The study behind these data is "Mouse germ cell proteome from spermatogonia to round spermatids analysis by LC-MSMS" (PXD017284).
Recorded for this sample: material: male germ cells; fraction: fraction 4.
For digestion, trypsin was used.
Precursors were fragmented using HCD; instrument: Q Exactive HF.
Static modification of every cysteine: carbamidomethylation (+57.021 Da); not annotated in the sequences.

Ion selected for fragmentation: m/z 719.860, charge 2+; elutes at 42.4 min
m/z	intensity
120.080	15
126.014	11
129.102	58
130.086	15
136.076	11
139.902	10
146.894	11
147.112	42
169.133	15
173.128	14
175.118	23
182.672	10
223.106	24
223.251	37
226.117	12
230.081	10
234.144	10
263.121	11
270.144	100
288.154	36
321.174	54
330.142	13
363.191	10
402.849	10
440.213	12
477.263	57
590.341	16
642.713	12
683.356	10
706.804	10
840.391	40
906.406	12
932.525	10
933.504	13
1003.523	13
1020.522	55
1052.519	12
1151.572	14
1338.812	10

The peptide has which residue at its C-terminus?
The residue is lysine (K).

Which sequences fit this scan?
SSLMSNQTLGVSSK - secure, 99%

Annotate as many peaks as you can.
147.112 y(1)+, 234.144 y(2)+, 321.174 y(3)+, 477.263 y(5)+, 590.341 y(6)+, 933.504 y(9)+, 1020.522 y(10)+, 1151.572 y(11)+, 288.154 b(3)+, 129.102 y(1)-H2O+, 130.086 y(1)-NH3+, 270.144 b(3)-H2O+

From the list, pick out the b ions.
b3.

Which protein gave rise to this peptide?
Centrosomal protein of 68 kDa (Cep68, Q8C0D9), residues 549 to 562.

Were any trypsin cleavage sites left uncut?
No.

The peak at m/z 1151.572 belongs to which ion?
For m/z 1151.572, the assignment is y(11)+: the last 11 residues (MSNQTLGVSSK), charge 1+.